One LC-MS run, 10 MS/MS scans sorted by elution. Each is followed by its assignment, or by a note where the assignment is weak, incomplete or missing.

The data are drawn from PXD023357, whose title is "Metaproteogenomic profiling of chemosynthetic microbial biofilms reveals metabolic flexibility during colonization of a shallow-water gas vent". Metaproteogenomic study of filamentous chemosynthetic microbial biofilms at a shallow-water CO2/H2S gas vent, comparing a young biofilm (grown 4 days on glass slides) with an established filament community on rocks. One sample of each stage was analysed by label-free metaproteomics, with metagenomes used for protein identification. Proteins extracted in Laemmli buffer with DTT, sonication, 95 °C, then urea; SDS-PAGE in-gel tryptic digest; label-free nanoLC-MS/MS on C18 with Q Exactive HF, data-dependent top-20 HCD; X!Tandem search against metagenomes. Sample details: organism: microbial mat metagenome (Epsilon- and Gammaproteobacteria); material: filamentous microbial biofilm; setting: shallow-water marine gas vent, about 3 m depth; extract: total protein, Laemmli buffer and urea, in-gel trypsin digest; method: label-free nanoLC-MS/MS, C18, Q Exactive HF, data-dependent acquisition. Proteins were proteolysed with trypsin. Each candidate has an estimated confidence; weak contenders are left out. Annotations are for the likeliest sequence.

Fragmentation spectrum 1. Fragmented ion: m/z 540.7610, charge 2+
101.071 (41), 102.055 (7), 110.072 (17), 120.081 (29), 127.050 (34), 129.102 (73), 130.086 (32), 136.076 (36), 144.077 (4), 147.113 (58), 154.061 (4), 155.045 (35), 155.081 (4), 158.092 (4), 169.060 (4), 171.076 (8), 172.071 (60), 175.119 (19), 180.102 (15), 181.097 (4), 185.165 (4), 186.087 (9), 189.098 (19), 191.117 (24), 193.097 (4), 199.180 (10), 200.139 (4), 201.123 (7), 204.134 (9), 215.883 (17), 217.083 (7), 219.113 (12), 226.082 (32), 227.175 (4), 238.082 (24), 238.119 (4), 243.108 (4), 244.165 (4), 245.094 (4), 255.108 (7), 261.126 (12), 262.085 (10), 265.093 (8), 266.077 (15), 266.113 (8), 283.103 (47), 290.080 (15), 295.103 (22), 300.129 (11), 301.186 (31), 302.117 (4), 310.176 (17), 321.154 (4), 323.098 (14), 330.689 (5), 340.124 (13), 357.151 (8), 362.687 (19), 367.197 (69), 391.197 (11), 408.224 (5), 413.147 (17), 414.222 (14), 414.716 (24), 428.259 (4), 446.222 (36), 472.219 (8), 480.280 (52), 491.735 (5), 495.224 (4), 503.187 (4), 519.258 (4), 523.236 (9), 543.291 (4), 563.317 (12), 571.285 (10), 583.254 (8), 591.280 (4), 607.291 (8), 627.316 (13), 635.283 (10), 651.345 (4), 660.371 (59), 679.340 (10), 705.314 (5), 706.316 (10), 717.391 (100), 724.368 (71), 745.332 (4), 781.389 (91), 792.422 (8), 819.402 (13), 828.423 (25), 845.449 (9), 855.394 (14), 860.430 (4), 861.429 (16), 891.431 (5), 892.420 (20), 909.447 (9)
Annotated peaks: 147.113 = y1 +K | 310.176 = y2 +Y | 367.197 = y3 +G | 480.280 = y4 +L | 627.316 = y5 +M[+15.9949] | 724.368 = y6 +P | 362.687 = y6^2+ | 781.389 = y7 +G | 391.197 = y7^2+ | 909.447 = y8 +Q | 172.071 = b2 +GN | 300.129 = b3 +Q | 357.151 = b4 +G | 129.102 = y1-H2O | 130.086 = y1-NH3 | 563.317 = y5-CH4SO | 660.371 = y6-CH4SO | 330.689 = y6-CH4SO^2+ | 717.391 = y7-CH4SO | 845.449 = y8-CH4SO | 892.420 = y8-NH3 | 154.061 = b2-H2O | 155.045 = b2-NH3 | 283.103 = b3-NH3 | 340.124 = b4-NH3 | 144.077 = a2 | 302.117 = int. GPM[+15.9949] | 101.071 = immonium Q | 136.076 = immonium Y
Putative peptide: GNQGPM[+15.9949]LGYK
Reliability: high
Chemical formula: C46H73N13O15S | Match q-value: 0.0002 | Order not shown by the fragments: G1-N2

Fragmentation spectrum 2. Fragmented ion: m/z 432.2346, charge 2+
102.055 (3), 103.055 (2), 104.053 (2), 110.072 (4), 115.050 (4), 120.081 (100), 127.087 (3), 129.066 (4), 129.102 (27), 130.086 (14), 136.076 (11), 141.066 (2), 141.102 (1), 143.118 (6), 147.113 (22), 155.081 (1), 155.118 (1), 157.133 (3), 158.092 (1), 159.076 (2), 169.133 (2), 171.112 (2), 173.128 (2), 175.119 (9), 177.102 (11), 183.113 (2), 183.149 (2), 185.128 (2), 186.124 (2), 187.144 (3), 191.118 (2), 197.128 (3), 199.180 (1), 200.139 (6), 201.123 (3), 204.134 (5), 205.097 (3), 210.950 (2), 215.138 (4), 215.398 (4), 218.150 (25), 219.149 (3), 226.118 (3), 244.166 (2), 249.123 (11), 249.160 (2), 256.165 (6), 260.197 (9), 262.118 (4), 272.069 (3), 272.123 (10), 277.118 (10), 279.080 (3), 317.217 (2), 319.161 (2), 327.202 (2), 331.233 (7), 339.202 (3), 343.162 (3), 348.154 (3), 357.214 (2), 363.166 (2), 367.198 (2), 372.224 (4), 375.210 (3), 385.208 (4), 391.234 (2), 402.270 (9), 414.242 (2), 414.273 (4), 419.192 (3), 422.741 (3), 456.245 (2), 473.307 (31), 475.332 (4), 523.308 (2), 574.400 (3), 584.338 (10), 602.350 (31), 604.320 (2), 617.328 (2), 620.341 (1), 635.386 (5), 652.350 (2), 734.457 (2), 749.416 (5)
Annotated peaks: 147.113 = y1 +K | 218.150 = y2 +A | 331.233 = y3 +I | 402.270 = y4 +A | 473.307 = y5 +A | 602.350 = y6 +E | 749.416 = y7 +F | 375.210 = y7^2+ | 115.050 = b2 +GG | 262.118 = b3 +F | 129.102 = y1-H2O | 130.086 = y1-NH3 | 200.139 = y2-H2O | 201.123 = y2-NH3 | 584.338 = y6-H2O | 157.133 = int. AI-CO | 177.102 = int. GF-CO | 185.128 = int. AI | 205.097 = int. GF | 249.123 = int. FE-CO | 256.165 = int. AAI | 272.123 = int. EAA | 277.118 = int. FE | 327.202 = int. AAIA | 348.154 = int. FEA | 385.208 = int. EAAI | 419.192 = int. FEAA | 102.055 = immonium E | 120.081 = immonium F
Putative peptide: GGFEAAIAK
Reliability: high
Chemical formula: C39H62N10O12 | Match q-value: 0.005 | Order not shown by the fragments: none

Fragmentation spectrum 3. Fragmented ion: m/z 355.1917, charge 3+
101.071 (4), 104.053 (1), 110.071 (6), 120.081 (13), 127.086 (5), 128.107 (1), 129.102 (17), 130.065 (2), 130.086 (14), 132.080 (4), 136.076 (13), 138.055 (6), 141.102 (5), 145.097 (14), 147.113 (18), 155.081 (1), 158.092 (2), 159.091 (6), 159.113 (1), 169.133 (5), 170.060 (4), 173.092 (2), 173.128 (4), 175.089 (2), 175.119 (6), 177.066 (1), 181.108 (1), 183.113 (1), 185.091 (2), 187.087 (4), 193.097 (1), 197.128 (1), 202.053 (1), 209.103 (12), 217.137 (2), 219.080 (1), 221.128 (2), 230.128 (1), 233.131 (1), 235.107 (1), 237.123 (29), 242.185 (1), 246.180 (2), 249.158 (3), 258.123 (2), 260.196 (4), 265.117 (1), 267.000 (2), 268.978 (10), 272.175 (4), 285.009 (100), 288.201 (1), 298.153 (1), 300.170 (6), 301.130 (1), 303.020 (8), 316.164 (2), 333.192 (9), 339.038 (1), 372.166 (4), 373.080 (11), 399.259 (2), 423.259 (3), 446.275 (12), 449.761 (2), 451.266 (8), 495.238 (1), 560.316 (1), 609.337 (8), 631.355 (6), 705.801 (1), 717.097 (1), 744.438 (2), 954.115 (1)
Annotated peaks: none made
Putative peptide: no confident match

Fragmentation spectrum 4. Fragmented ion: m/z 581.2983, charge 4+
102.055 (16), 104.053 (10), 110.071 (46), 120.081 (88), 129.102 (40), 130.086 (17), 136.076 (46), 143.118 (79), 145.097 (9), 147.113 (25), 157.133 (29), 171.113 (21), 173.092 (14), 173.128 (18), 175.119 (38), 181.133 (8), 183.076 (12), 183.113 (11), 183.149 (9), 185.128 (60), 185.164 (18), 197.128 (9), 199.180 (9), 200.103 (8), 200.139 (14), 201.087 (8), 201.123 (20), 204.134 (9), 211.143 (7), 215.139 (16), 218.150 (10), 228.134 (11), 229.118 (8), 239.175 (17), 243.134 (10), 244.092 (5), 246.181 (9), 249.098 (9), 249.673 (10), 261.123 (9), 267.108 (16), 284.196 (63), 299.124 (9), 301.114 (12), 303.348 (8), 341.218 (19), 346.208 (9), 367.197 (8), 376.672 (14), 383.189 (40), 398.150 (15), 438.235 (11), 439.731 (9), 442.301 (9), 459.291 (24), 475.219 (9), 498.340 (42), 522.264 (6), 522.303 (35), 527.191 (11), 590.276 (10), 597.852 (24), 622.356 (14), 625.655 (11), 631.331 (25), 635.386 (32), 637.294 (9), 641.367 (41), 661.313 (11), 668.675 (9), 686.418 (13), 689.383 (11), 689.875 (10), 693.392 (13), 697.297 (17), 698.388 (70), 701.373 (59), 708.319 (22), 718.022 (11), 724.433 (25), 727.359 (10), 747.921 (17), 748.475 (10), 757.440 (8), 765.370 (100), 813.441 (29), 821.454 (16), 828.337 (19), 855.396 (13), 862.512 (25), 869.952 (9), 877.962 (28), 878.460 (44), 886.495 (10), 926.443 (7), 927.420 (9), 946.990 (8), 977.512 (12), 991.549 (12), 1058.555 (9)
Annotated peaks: 175.119 = y1 +R | 498.340 = y4 +PLI | 249.673 = y4^2+ | 724.433 = y6 +PE | 597.852 = y10^2+ | 641.367 = y11^2+ +S | 698.388 = y12^2+ +N | 747.921 = y13^2+ +V | 813.441 = y14^2+ +M | 877.962 = y15^2+ +E | 631.331 = y16^3+ +H | 718.022 = y18^3+ +ME | 171.113 = b2 +GI | 697.297 = b6 | 828.337 = b7 +M | 689.383 = y12-H2O^2+ | 689.875 = y12-NH3^2+ | 143.118 = a2 | 398.150 = int. MEH | 527.191 = int. MEHE | 102.055 = immonium E | 104.053 = immonium M | 110.071 = immonium H | 878.460 = y15^2+ isotope
Putative peptide: GIMEHEMVNSSNRIPEPLIR
Reliability: high
Chemical formula: C98H164N30O31S2 | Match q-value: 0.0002 | Order not shown by the fragments: G1-I2, M3-E4, S11-I14, P15-E16, P17-I19

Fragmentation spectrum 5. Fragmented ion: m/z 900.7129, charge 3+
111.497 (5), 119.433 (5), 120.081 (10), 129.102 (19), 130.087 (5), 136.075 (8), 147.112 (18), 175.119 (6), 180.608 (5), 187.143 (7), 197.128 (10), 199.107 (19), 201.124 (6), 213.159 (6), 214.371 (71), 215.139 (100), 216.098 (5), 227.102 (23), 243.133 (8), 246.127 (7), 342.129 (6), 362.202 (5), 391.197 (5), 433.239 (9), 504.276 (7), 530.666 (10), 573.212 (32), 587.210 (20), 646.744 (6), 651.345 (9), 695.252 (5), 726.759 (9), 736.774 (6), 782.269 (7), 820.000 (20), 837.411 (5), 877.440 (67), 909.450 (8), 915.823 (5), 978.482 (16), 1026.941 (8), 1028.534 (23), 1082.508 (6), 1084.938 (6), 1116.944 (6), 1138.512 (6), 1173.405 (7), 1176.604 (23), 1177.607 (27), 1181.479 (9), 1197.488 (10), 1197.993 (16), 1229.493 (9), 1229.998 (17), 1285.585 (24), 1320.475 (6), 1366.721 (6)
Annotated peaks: 147.112 = y1 +K | 362.202 = y3 +SQ | 433.239 = y4 +A | 504.276 = y5 +A | 651.345 = y6 +F | 877.440 = y8 +PE | 978.482 = y9 +T | 1138.512 = y10 +C[+57.0215] | 1285.585 = y11 +F | 1229.493 = y21^2+ | 820.000 = y21^3+ | 243.133 = b2 +EI | 129.102 = y1-H2O | 130.087 = y1-NH3 | 215.139 = a2 | 342.129 = int. PED | 120.081 = immonium F | 1229.998 = y21^2+ isotope
Putative peptide: EIPEDGM[+15.9949]C[+57.0215]HC[+57.0215]GIFC[+57.0215]TPEFAASQK
Reliability: fairly high
Chemical formula: C113H170N30O39S4 | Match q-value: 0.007 | Order not shown by the fragments: E1-I2, P3-I12, P16-E17, S21-Q22

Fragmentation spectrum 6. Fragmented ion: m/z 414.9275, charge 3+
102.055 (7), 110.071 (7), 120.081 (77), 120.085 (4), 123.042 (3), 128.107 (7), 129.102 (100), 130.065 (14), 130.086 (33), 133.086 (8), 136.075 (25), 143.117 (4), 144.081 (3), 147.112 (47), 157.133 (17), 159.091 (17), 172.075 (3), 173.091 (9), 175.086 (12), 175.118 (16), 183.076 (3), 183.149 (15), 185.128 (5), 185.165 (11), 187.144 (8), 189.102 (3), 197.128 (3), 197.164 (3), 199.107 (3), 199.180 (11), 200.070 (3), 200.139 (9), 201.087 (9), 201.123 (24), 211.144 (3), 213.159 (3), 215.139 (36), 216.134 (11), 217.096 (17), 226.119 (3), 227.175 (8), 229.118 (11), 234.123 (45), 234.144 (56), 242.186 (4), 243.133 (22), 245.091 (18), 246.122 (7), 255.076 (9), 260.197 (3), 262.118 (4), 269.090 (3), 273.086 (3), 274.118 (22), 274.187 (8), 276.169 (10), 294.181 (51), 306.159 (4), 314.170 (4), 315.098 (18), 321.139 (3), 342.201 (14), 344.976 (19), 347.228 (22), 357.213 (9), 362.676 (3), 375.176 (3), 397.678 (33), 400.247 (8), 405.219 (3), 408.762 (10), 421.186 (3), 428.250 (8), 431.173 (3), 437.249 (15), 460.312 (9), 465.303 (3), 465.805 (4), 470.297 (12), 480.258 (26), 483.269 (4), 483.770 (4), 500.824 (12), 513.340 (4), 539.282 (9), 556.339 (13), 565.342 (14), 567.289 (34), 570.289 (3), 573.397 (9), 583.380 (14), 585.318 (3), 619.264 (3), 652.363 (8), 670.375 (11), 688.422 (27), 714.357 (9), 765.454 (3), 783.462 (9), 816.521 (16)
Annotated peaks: 147.112 = y1 +K | 234.144 = y2 +S | 347.228 = y3 +I | 460.312 = y4 +L | 573.397 = y5 +I | 688.422 = y6 +D | 816.521 = y7 +K | 408.762 = y7^2+ | 465.303 = y8^2+ +L | 500.824 = y9^2+ +A | 565.342 = y10^2+ +E | 243.133 = b2 +IE | 314.170 = b3 +A | 670.375 = b6 +LKD | 783.462 = b7 +I | 129.102 = y1-H2O | 130.086 = y1-NH3 | 216.134 = y2-H2O | 400.247 = y7-NH3^2+ | 556.339 = y10-H2O^2+ | 652.363 = b6-H2O | 765.454 = b7-H2O | 215.139 = a2 | 342.201 = int. DIL | 357.213 = int. LKD | 428.250 = int. ALKD | 470.297 = int. LKDI | 102.055 = immonium E
Putative peptide: IEALKDILISK
Reliability: high
Chemical formula: C57H103N13O17 | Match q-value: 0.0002 | Order not shown by the fragments: none

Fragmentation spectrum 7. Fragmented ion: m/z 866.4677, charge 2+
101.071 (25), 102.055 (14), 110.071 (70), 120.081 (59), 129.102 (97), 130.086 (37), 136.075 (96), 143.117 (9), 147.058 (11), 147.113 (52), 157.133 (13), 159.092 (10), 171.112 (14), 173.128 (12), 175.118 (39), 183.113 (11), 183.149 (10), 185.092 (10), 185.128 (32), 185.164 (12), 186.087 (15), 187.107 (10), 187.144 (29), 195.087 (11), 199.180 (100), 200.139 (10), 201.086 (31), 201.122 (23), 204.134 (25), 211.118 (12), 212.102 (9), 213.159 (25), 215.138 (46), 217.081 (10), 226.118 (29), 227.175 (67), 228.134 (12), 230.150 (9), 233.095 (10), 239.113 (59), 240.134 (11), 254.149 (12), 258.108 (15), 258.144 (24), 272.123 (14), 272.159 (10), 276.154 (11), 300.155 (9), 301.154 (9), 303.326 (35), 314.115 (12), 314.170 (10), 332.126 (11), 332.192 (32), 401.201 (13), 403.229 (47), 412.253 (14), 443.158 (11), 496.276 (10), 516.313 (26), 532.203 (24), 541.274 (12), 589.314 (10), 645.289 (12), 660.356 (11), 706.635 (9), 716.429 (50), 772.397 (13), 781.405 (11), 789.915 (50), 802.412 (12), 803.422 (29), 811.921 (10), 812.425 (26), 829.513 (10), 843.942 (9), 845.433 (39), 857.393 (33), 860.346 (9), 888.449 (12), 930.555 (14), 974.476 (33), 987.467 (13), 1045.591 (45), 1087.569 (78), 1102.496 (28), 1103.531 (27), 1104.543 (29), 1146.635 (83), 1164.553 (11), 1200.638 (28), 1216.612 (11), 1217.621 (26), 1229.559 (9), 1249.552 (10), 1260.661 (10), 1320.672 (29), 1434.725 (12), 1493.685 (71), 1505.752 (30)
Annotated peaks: 147.113 = y1 +K | 332.192 = y3 +GQ | 403.229 = y4 +A | 516.313 = y5 +I | 716.429 = y7 +SL | 829.513 = y8 +I | 930.555 = y9 +T | 1045.591 = y10 +D | 1320.672 = y12 +M[+15.9949]Q | 1434.725 = y13 +N | 1505.752 = y14 +A | 227.175 = b2 +LI | 412.253 = b4 +AN | 1103.531 = b10 | 1216.612 = b11 +L | 129.102 = y1-H2O | 130.086 = y1-NH3 | 258.144 = y2-NH3 | 541.274 = b5-H2O | 199.180 = a2 | 101.071 = immonium Q | 1104.543 = b10 isotope
Putative peptide: LIANM[+15.9949]QDTISLIAGQK
Reliability: high
Chemical formula: C74H130N20O25S | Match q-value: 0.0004 | Order not shown by the fragments: M5-Q6, G14-Q15

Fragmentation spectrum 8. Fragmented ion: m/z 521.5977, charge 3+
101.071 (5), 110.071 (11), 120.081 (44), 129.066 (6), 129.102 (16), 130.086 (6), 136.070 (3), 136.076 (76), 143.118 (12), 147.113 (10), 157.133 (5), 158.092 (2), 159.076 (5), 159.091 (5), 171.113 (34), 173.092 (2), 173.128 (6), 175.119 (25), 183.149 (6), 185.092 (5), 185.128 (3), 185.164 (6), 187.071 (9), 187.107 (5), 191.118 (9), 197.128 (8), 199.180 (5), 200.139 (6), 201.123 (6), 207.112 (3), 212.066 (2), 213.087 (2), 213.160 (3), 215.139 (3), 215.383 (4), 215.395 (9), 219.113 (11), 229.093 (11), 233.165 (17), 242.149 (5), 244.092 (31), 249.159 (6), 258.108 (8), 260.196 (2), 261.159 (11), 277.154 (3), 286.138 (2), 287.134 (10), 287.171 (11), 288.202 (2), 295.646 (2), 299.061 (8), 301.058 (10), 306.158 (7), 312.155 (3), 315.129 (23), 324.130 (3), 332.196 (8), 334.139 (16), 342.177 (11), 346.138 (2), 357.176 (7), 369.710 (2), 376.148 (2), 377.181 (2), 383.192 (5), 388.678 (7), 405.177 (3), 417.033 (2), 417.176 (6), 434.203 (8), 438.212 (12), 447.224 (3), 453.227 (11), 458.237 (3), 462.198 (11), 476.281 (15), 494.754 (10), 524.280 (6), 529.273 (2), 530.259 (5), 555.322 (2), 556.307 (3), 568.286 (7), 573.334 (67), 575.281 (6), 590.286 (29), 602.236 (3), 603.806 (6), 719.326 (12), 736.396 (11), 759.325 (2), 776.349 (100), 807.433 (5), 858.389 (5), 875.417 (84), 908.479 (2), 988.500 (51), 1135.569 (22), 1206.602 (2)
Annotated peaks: 175.119 = y1 +R | 306.158 = y2 +M | 453.227 = y3 +F | 590.286 = y4 +H | 295.646 = y4^2+ | 719.326 = y5 +E | 776.349 = y6 +G | 388.678 = y6^2+ | 875.417 = y7 +V | 438.212 = y7^2+ | 988.500 = y8 +L | 494.754 = y8^2+ | 1135.569 = y9 +F | 568.286 = y9^2+ | 1206.602 = y10 +A | 603.806 = y10^2+ | 171.113 = b2 +IG | 242.149 = b3 +A | 357.176 = b4 +D | 575.281 = b6 +AF | 158.092 = y1-NH3 | 287.134 = y4-NH3^2+ | 759.325 = y6-NH3 | 858.389 = y7-NH3 | 143.118 = a2 | 101.071 = int. GA-CO | 129.066 = int. GA | 159.076 = int. AD-CO | 185.164 = int. LV-CO | 187.071 = int. AD | 191.118 = int. AF-CO | 213.160 = int. LV | 219.113 = int. AF | 233.165 = int. FL-CO | 244.092 = int. GAD | 258.108 = int. ADA | 261.159 = int. FL | 286.138 = int. VGE | 315.129 = int. GADA | 324.130 = int. GEH | 332.196 = int. AFL | 334.139 = int. DAF | 405.177 = int. ADAF | 447.224 = int. DAFL | 110.071 = immonium H | 120.081 = immonium F
Putative peptide: IGADAFLVGEHFMR
Reliability: high
Chemical formula: C71H107N19O19S | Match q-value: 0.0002 | Order not shown by the fragments: I1-G2

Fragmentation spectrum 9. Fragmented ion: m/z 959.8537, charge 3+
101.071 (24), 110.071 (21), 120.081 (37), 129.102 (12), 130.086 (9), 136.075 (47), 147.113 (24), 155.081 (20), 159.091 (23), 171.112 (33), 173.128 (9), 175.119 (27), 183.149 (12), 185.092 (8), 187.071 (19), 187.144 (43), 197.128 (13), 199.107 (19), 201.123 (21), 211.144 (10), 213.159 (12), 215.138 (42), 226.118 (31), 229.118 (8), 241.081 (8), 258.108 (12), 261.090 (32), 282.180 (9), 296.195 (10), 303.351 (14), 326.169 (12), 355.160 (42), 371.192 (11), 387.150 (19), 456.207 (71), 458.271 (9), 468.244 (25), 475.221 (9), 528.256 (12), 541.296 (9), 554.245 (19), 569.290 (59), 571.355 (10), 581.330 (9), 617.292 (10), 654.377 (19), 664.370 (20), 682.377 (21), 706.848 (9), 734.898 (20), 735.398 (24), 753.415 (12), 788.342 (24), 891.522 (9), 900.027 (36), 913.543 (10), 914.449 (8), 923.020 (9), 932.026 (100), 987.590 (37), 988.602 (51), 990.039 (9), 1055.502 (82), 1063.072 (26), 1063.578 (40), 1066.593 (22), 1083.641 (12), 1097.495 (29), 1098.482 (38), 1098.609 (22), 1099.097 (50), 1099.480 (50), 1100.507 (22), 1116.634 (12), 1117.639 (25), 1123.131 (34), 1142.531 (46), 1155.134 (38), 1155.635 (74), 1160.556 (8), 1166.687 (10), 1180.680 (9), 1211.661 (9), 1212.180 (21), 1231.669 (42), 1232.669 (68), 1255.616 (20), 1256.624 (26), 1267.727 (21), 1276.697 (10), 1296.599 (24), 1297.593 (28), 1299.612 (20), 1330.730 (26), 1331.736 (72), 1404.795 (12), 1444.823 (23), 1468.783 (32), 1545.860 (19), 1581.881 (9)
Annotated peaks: 175.119 = y1 +R | 458.271 = y4 +SPV | 571.355 = y5 +L | 913.543 = y8 +TQL | 1083.641 = y10 +GI | 1331.736 = y12 +TM[+15.9949] | 1468.783 = y13 +H | 734.898 = y13^2+ | 1581.881 = y14 +L | 932.026 = y17^2+ +PAL | 1063.072 = y19^2+ +FD | 1155.134 = y21^2+ +LA | 1211.661 = y22^2+ +I | 199.107 = b2 +TP | 456.207 = b4 +QE | 569.290 = b5 +I | 682.377 = b6 +L | 753.415 = b7 +A | 1166.687 = y11-CH4SO | 1267.727 = y12-CH4SO | 1404.795 = y13-CH4SO | 900.027 = y17-CH4SO^2+ | 923.020 = y17-H2O^2+ | 1123.131 = y21-CH4SO^2+ | 664.370 = b6-H2O | 735.398 = b7-H2O | 171.112 = a2 | 541.296 = a5 | 654.377 = a6 | 282.180 = int. PAL | 355.160 = int. PQE | 371.192 = int. QEI | 468.244 = int. PQEI | 581.330 = int. PQEIL | 101.071 = immonium Q | 110.071 = immonium H | 120.081 = immonium F | 1063.578 = y19^2+ isotope | 1155.635 = y21^2+ isotope
Putative peptide: TPQEILAFDPALLHTM[+15.9949]GITQLLSPVR
Reliability: high
Chemical formula: C130H213N33O38S | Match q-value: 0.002 | Order not shown by the fragments: T1-P2, Q3-E4, F8-D9, P10-L12, T15-M16, G17-I18, T19-L21, S23-V25

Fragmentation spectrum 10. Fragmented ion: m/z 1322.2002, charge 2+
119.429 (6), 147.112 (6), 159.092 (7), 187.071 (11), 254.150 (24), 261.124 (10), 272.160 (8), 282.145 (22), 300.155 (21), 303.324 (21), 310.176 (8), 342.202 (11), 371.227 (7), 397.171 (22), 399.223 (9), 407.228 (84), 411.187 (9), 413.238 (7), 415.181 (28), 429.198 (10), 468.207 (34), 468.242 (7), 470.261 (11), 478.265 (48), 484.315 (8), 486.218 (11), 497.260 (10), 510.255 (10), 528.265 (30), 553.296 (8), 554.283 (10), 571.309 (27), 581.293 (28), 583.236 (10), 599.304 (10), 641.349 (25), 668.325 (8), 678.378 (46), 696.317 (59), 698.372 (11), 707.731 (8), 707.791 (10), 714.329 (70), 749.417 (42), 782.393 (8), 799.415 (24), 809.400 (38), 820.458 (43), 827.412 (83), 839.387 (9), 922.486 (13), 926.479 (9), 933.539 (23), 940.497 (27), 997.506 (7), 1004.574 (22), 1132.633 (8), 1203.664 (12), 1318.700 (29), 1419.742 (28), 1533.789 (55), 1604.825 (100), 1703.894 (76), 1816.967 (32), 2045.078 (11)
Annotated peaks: 147.112 = y1 +K | 310.176 = y2 +Y | 407.228 = y3 +P | 478.265 = y4 +A | 678.378 = y6 +SI | 749.417 = y7 +A | 820.458 = y8 +A | 933.539 = y9 +L | 1004.574 = y10 +A | 1132.633 = y11 +Q | 1203.664 = y12 +A | 1318.700 = y13 +D | 1419.742 = y14 +T | 1533.789 = y15 +N | 1604.825 = y16 +A | 1703.894 = y17 +V | 1816.967 = y18 +I | 2045.078 = y20 +DL | 187.071 = b2 +EG | 300.155 = b3 +I | 429.198 = b4 +E | 486.218 = b5 +G | 599.304 = b6 +I | 714.329 = b7 +D | 827.412 = b8 +L | 940.497 = b9 +I | 282.145 = b3-H2O | 411.187 = b4-H2O | 468.207 = b5-H2O | 581.293 = b6-H2O | 696.317 = b7-H2O | 809.400 = b8-H2O | 922.486 = b9-H2O | 272.160 = a3 | 571.309 = a6 | 799.415 = a8 | 261.124 = int. PY | 342.202 = int. IDL | 399.223 = int. GIDL | 413.238 = int. IEGI | 415.181 = int. EGID
Putative peptide: EGIEGIDLIVANTDAQALAASIAPYK
Reliability: high
Chemical formula: C117H191N29O40 | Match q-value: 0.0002 | Order not shown by the fragments: E1-G2, S21-I22